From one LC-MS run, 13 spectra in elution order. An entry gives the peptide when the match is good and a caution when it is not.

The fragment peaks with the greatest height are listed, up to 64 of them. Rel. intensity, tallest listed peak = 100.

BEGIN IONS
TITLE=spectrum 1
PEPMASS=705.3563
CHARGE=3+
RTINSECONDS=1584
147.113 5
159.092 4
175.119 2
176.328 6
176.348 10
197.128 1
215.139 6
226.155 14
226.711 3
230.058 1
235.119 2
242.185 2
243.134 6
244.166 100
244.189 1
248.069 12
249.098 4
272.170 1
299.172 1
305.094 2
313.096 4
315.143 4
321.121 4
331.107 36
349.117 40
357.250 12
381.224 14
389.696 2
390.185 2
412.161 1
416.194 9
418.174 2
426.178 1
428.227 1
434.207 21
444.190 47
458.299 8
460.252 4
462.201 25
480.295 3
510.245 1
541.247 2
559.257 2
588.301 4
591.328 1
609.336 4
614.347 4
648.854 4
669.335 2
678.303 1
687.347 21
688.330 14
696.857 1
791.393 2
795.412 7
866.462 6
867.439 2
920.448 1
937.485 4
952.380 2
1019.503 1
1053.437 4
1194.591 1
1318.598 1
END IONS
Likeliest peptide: IKEYGEAQQEAAWEVPHK with an M+1 precursor [85%]
Elemental formula: C95H141N25O30
Bond coverage: 10 of 17
Measured neutral mass: 2113.047 Da (M+1 peak)
Peaks accounted for:
y1	147.11
immonium W	159.09
b2	242.19
y3	381.22
y6-NH3(2+)	389.70
y4	480.30
y5-H2O	591.33
y5	609.34
y12-H2O(2+)	688.33
b7	791.39
y6	795.41
y7	866.46
y8-NH3	920.45
y8	937.49
y10	1194.59

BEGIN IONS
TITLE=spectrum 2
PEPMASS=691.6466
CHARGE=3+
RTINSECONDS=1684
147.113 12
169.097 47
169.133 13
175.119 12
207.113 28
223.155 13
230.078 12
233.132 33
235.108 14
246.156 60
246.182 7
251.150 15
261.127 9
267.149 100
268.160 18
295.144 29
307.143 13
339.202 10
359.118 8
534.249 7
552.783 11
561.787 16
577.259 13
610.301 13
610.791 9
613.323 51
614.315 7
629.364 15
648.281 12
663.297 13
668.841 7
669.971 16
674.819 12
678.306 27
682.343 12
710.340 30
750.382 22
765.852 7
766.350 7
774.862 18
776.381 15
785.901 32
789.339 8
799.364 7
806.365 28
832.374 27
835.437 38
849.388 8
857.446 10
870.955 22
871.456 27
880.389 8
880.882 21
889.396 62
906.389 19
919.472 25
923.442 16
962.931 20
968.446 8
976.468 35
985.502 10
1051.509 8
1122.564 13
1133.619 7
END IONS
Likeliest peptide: FFNDEAEDKGIQTSEDAR with an M+1 precursor [99%]
Elemental formula: C87H130N24O35
Bond coverage: 14 of 17
Protein: Calreticulin (PSYICH_LOCUS3617, A0A9P0CJQ3)
Measured neutral mass: 2071.918 Da (M+1 peak)
Peaks accounted for:
y1	175.12
internal-ND	230.08
y2	246.16
a2	267.15
b2	295.14
internal-NDE	359.12
y10(2+)	552.78
y5	577.26
y11(2+)	610.30
y12(2+)	674.82
y6	678.31
y13(2+)	710.34
y14-H2O(2+)	765.85
y14-NH3(2+)	766.35
y14(2+)	774.86
y7-NH3	789.34
y7	806.37
y15(2+)	832.37
y16-H2O(2+)	880.39
y16-NH3(2+)	880.88
y16(2+)	889.40
y17(2+)	962.93
y9	976.47

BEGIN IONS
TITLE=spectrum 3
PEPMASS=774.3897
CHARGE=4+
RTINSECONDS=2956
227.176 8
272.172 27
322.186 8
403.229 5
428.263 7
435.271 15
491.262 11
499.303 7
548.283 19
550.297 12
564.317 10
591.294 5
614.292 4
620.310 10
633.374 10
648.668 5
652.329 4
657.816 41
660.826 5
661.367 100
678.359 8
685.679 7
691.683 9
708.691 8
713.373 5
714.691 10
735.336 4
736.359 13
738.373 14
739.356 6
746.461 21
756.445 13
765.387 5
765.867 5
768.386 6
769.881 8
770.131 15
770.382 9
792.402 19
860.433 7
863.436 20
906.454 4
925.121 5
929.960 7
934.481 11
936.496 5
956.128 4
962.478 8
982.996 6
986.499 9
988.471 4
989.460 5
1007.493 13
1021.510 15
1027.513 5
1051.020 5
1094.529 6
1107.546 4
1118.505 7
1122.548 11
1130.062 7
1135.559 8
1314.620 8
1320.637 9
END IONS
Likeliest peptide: HALLEGDVASHQDRIESITSAANQFVER with an M+1 precursor [99%]
Elemental formula: C131H209N41O46
Bond coverage: 20 of 27
Protein: Spectrin alpha chain (PSYICH_LOCUS6512, A0A9P0G8J2)
Measured neutral mass: 3093.530 Da (M+1 peak)
Peaks accounted for:
b3	322.19
y3	403.23
b4	435.27
b15(3+)	548.28
y4	550.30
b5	564.32
b16(3+)	591.29
b17(3+)	620.31
y5	678.36
b19(3+)	691.68
b7	736.36
b14(2+)	765.39
precursor-NH3(4+)	769.88
precursor-NH3(4+)+i	770.13
precursor-NH3(4+)+2i	770.38
y6	792.40
y7	863.44
b9	906.45
b17(2+)	929.96
y8	934.48
y26(3+)	962.48
b18(2+)	986.50
y9	1021.51
y18(2+)	1051.02
y19(2+)	1094.53
b21-NH3(2+)	1107.55
y10	1122.55
y20(2+)	1130.06

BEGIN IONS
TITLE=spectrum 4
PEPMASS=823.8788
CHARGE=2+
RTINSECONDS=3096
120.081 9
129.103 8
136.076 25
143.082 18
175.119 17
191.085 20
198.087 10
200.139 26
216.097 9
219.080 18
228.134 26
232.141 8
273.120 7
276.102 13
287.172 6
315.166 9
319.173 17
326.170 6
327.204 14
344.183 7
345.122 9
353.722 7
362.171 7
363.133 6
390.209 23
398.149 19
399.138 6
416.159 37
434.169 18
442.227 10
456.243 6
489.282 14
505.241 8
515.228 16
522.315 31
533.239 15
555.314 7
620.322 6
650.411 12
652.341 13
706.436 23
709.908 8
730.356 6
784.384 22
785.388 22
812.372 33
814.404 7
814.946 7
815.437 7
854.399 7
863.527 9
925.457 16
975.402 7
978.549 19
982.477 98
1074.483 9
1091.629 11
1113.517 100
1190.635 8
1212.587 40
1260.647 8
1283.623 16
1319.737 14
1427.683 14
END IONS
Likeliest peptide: SMGSAVMGLC[+57.0215]YVASGR with an M+1 precursor [99%]
Elemental formula: C67H112N20O22S3
Bond coverage: 14 of 15
Protein: Inositol-1-monophosphatase (PSYICH_LOCUS10373, A0A9P0D358)
Measured neutral mass: 1645.743 Da (M+1 peak)
Peaks accounted for:
immonium Y	136.08
y1	175.12
a2	191.09
internal-GSA-H2O	198.09
internal-GSA	216.10
b2	219.08
y2	232.14
b3	276.10
internal-GSAV	315.17
y3	319.17
b4-H2O	345.12
b4	363.13
y4	390.21
b5-H2O	416.16
b5	434.17
y5	489.28
a6	505.24
b6-H2O	515.23
b6	533.24
y6	652.34
y7	812.37
y8	925.46
y9	982.48
y10	1113.52
y11	1212.59
y12	1283.62
y14	1427.68

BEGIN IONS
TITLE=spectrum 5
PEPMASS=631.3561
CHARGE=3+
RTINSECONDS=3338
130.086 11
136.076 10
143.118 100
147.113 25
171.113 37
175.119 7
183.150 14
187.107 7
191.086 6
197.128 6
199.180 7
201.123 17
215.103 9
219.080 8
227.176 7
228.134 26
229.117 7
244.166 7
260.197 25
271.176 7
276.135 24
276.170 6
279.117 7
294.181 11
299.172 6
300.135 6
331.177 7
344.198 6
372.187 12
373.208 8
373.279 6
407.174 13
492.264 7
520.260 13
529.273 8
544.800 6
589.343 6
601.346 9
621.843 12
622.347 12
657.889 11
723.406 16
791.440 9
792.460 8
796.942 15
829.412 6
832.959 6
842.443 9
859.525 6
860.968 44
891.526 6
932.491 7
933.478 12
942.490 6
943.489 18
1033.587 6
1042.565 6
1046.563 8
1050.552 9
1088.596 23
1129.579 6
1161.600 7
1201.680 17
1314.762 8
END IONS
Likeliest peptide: AVGAFMLINDKETQILK with an M+1 precursor [90%]
Elemental formula: C85H143N21O25S
Bond coverage: 11 of 16
Protein: Uncharacterized protein (PSYICH_LOCUS3710, A0A9P0CPN2)
Measured neutral mass: 1891.046 Da (M+1 peak)
Peaks accounted for:
y1-NH3	130.09
a2	143.12
y1	147.11
b2	171.11
internal-LI-CO	199.18
internal-LI	227.18
b3	228.13
y2	260.20
a4	271.18
internal-GAF	276.14
internal-FM	279.12
b4	299.17
y3	373.28
internal-GAFM	407.17
y9(2+)	544.80
y10(2+)	601.35
y11(2+)	657.89
y12(2+)	723.41
y13(2+)	796.94
y7	859.53
y15(2+)	860.97
y9	1088.60
y10	1201.68
y11	1314.76

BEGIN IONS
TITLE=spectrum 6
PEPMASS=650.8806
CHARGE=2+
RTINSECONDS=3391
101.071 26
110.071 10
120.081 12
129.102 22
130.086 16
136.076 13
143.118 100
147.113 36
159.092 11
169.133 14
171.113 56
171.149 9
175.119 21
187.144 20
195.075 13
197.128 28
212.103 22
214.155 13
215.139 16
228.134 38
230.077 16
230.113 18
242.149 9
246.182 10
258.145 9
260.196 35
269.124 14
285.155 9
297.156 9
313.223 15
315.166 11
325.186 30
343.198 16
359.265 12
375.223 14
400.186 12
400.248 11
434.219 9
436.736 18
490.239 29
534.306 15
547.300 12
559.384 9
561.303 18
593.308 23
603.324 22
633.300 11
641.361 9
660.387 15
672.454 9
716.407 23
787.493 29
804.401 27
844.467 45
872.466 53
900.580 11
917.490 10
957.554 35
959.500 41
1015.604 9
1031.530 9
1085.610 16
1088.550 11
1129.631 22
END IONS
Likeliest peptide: AVNDIDITVIVK with an M+1 precursor [99%]
Elemental formula: C58H102N14O19
Bond coverage: 9 of 11
Protein: Uncharacterized protein (PSYICH_LOCUS3231, A0A9P0CLP0)
Measured neutral mass: 1299.747 Da (M+1 peak)
Peaks accounted for:
y1-H2O	129.10
y1-NH3	130.09
a2	143.12
y1	147.11
b2	171.11
y2	246.18
b3	285.16
y3	359.27
b4	400.19
y5	559.38
y6	672.45
y7	787.49
y8	900.58
y9	1015.60
y10	1129.63

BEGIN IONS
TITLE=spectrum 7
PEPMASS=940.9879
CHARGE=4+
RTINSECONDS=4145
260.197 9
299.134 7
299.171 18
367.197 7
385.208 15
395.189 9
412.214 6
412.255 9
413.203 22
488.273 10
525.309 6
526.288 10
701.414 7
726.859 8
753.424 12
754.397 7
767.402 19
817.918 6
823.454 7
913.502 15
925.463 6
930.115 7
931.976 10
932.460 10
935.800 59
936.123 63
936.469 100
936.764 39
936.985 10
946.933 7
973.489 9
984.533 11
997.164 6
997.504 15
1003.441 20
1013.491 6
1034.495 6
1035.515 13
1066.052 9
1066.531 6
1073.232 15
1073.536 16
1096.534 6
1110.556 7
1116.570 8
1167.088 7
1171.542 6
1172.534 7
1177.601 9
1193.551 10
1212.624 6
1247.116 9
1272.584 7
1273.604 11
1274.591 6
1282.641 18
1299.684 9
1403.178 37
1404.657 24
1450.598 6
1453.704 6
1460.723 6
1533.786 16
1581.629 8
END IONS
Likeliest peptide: QTSIINIAIPGSHDSFTTQITPHSDIAPDAEQILK with an M+2 precursor [80%] / QTSIIN[+0.9840]IAIPGSHDSFTTQITPHSDIAPDAEQILK with an M+1 precursor [5%]
The extra dalton could be deamidation or an isotope peak.
Protein: Phosphatidylinositol-specific phospholipase C X domain-containing protein (PSYICH_LOCUS3569, A0A9P0CM97)
Measured neutral mass: 3759.922 Da (M+2 peak)
Peaks accounted for (first sequence):
y2	260.20
b3-H2O	299.13
internal-NIA	299.17
b4-H2O	412.21
internal-INIA	412.26
b4-NH3	413.20
b5-H2O	525.31
b5-NH3	526.29
y6	701.41
b7-NH3	753.42
y14(2+)	767.40
y15(2+)	817.92
b8-H2O	823.45
y8	913.50
y26(3+)	935.80
y27(3+)	973.49
y9	984.53
y28(3+)	997.16
b19-H2O(2+)	997.50
y31(3+)	1110.56
y11	1212.62
y23-H2O(2+)	1273.60
y23(2+)	1282.64
y12	1299.68
y26(2+)	1403.18
y14	1533.79

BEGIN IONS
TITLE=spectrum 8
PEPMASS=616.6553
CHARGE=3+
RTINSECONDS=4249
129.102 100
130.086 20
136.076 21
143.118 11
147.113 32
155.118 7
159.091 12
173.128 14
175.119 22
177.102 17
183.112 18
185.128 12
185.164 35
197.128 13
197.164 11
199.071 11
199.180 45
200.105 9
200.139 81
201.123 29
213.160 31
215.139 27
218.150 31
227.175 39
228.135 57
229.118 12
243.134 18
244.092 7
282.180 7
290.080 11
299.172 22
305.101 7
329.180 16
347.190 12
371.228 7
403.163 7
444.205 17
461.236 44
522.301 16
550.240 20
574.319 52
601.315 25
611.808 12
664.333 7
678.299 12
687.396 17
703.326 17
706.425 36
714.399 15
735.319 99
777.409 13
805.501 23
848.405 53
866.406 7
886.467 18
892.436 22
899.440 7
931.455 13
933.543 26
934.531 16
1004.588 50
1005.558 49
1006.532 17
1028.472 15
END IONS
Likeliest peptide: VLVTALC[+57.0215]EILGQC[+57.0215]NTR with an M+1 precursor [90%]
Elemental formula: C77H135N23O25S2
Bond coverage: 7 of 15
Protein: Ubiquitin carboxyl-terminal hydrolase MINDY (PSYICH_LOCUS14939, A0A9P0DB88)
Measured neutral mass: 1846.944 Da (M+1 peak)
Peaks accounted for:
y1	175.12
a2	185.16
b2	213.16
y4	550.24
y5	678.30
y6	735.32
y7	848.41
b8	886.47

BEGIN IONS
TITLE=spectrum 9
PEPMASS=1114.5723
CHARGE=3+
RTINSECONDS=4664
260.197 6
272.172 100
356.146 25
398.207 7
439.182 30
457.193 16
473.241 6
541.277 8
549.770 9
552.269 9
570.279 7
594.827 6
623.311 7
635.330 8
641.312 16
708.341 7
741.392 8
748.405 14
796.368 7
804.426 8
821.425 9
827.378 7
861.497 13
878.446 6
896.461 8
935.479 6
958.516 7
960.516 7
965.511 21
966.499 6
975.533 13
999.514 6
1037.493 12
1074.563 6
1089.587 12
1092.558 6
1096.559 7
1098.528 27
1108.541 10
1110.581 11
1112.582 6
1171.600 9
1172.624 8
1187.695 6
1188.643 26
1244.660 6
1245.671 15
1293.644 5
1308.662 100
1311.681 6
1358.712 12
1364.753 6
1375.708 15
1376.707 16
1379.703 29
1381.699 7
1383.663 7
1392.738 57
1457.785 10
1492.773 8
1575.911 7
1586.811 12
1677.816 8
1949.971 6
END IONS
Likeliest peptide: HQLQQILNNVGFPEETLAPLPMETVGPDPR with an M+1 precursor [99%]
Elemental formula: C148H234N40O46S
Bond coverage: 15 of 29
Protein: RNA helicase (PSYICH_LOCUS7741, A0A9P0CNC9)
Measured neutral mass: 3340.695 Da (M+1 peak)
Peaks accounted for:
y2	272.17
internal-PEE	356.15
internal-PEET	457.19
y5	541.28
y10(2+)	549.77
internal-PEETL	570.28
b10(2+)	594.83
y6-NH3	623.31
b5	635.33
internal-PEETLA	641.31
y7	741.39
b6	748.41
b7	861.50
b8-NH3	958.52
b8	975.53
b9	1089.59
y10	1098.53
b10	1188.64
b11	1245.67
y12	1308.66
a12	1364.75
b12-NH3	1375.71
b12-NH3+i	1376.71
y13	1379.70
b12	1392.74
y14	1492.77

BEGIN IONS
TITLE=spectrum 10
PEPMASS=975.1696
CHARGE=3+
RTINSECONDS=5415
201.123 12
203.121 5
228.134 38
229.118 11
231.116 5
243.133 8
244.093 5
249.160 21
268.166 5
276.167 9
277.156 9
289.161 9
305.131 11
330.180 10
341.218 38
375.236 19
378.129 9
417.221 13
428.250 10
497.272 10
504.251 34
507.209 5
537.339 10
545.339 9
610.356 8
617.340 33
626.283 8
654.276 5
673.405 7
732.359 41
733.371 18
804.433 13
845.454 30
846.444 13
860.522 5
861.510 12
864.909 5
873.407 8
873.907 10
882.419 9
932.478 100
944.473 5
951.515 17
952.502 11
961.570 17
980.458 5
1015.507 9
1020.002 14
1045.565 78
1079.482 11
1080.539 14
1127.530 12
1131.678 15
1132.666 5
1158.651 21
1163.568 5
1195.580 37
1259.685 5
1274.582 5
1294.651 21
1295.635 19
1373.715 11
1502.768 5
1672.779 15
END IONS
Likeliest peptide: NLLSSLNSDAFSGLENTLISLDLSQNR with an M+2 precursor [99%]
Elemental formula: C124H205N35O46
Bond coverage: 16 of 26
Protein: LRRCT domain-containing protein (PSYICH_LOCUS9822, A0A9P0D036)
Measured neutral mass: 2922.487 Da (M+2 peak)
Peaks accounted for:
internal-LS	201.12
b2	228.13
internal-LD	229.12
internal-LE	243.13
internal-EN	244.09
y2	289.16
b3	341.22
y3	417.22
b4	428.25
b5-H2O	497.27
y4	504.25
b6-H2O	610.36
y5	617.34
y6	732.36
y7	845.45
y8	932.48
b9	944.47
b10	1015.51
y9	1045.57
y10	1158.65
y22-NH3(2+)	1195.58
y11	1259.69
y13	1502.77

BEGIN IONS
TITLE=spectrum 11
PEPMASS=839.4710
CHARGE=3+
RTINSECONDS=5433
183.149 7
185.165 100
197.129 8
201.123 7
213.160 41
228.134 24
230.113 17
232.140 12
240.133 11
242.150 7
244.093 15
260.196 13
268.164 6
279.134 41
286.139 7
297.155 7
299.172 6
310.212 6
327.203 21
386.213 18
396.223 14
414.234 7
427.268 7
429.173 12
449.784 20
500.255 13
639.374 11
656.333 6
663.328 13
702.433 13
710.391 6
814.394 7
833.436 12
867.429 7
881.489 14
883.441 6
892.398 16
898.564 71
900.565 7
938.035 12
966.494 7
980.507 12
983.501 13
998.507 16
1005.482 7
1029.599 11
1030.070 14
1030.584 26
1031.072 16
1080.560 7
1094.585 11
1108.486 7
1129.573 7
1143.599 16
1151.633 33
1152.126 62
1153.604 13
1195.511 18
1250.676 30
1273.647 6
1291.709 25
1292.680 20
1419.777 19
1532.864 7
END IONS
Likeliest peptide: VLNENALEVIKDFMPVLTEVIK with an M+2 precursor [98%]
Elemental formula: C115H192N26O34S
Bond coverage: 11 of 21
Protein: Uncharacterized protein (PSYICH_LOCUS333, A0A9P0G6H4)
Measured neutral mass: 2515.391 Da (M+2 peak)
Peaks accounted for:
a2	185.17
b2	213.16
y2	260.20
internal-NAL	299.17
internal-PVL	310.21
b3	327.20
internal-NENA	429.17
y8(2+)	449.78
y6	702.43
y12(2+)	710.39
b8	883.44
y8	898.56
y9	1029.60
y18(2+)	1030.07
y19(2+)	1094.59
y20(2+)	1151.63
y20(2+)+i	1152.13
y11	1291.71
y12	1419.78
y13	1532.86

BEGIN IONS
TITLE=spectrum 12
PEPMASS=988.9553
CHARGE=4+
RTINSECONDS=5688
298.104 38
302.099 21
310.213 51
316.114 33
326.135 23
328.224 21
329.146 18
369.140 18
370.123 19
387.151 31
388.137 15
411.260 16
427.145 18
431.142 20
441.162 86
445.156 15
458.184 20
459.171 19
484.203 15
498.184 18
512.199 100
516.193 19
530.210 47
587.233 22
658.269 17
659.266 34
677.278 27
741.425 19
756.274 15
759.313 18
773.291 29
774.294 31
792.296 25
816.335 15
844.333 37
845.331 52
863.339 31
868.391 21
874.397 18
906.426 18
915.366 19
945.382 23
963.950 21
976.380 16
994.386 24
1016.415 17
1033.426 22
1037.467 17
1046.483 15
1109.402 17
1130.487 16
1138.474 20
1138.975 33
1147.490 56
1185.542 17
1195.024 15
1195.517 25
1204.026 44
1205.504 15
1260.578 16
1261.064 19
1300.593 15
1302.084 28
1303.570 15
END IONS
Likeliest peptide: EVDDAFDAMDIDDNNRIDTGALITLLTAAQEEEGEAA with an M+1 precursor [85%]
Elemental formula: C164H259N43O68S
Bond coverage: 10 of 36
Protein: EF-hand domain-containing protein (PSYICH_LOCUS14767, A0A9P0D530)
Measured neutral mass: 3951.792 Da (M+1 peak)
Peaks accounted for:
internal-EEG-H2O	298.10
internal-DDA	302.10
internal-LIT-H2O	310.21
internal-EEG	316.11
b3-H2O	326.14
internal-LIT	328.22
y4-H2O	329.15
internal-QEE-H2O	369.14
internal-EEE-H2O	370.12
internal-QEE	387.15
internal-EEE	388.14
b4-H2O	441.16
internal-EEEG	445.16
y5-H2O	458.18
b4	459.17
b5-H2O	512.20
internal-QEEE	516.19
b5	530.21
y6-H2O	587.23
b6-H2O	659.27
b6	677.28
b7-H2O	774.29
b7	792.30
y8-H2O	844.33
b8-H2O	845.33
b8	863.34
y9-H2O	915.37
b9-H2O	976.38
b9	994.39
b10	1109.40
b21-H2O(2+)	1138.47
b21-NH3(2+)	1138.98
b21(2+)	1147.49
b22-H2O(2+)	1195.02
b22-NH3(2+)	1195.52
b22(2+)	1204.03
b23(2+)	1260.58
b24-H2O(2+)	1302.08

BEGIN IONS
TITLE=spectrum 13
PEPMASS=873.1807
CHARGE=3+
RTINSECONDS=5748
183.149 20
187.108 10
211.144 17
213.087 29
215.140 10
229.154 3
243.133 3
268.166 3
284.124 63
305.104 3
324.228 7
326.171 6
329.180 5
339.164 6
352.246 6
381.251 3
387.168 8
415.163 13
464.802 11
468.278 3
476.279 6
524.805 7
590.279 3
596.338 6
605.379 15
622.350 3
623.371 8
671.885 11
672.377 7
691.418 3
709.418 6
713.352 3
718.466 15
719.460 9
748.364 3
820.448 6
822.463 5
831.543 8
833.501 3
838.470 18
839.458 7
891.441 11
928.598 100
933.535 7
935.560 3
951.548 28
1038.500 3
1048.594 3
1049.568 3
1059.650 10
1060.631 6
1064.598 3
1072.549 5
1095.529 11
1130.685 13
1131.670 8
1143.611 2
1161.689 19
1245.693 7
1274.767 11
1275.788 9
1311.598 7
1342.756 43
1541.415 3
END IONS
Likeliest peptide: IAGSPLGIELPILPDAMPILGLFLR with an M+1 precursor [99%]
Elemental formula: C124H206N28O31S
Bond coverage: 15 of 24
Protein: Uncharacterized protein (PSYICH_LOCUS4608, A0A9P0G9U7)
Measured neutral mass: 2616.520 Da (M+1 peak)
Peaks accounted for:
internal-PL-CO	183.15
internal-PL	211.14
internal-PD	213.09
internal-IE-CO	215.14
internal-IE	243.13
internal-PLG	268.17
internal-PDA	284.12
internal-LPI	324.23
internal-LPD	326.17
b4	329.18
internal-PLGI	381.25
internal-PDAM	415.16
y8(2+)	464.80
b7	596.34
y5	605.38
y12(2+)	671.89
b8-H2O	691.42
b8	709.42
y6	718.47
b9-H2O	820.45
y7	831.54
y15(2+)	833.50
b9	838.47
y8	928.60
b10-H2O	933.54
b10	951.55
b11	1048.59
y9	1059.65
y10	1130.69
b12	1161.69
y11	1245.69
b13	1274.77
y12	1342.76

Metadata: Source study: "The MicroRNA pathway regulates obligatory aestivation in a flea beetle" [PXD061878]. In terms of species, the sample is from Psylliodes chrysocephalus. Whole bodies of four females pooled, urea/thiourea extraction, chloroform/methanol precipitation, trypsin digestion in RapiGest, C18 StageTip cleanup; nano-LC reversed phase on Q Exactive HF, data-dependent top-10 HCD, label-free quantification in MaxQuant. Proteins were proteolysed with trypsin. Peptides were fragmented with HCD.